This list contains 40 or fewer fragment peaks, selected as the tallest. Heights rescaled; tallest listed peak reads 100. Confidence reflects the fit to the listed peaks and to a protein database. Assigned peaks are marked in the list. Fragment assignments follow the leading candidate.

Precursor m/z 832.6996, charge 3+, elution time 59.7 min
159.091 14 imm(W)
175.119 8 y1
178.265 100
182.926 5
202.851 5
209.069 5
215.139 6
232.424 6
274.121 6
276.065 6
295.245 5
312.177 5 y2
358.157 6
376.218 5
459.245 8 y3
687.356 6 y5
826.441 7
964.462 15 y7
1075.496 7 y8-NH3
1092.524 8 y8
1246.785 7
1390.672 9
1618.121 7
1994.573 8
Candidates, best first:
1. FPNQNQTNNC[Carbamidomethyl]WQNYLDFHR (0.90)
Calculated mass: 2495.0825 Da | Error: -2.2 ppm | Explained intensity: 27% | From protein: Cytochrome c oxidase subunit (COX6B1, A0A2I3N420) | Measured neutral mass: 2495.077 Da

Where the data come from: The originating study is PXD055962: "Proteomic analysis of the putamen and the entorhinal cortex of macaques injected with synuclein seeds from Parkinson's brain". Recorded for this sample: organism: Papio (baboon). Proteins were cut into peptides with trypsin. Instrument: Orbitrap Fusion Lumos, HCD.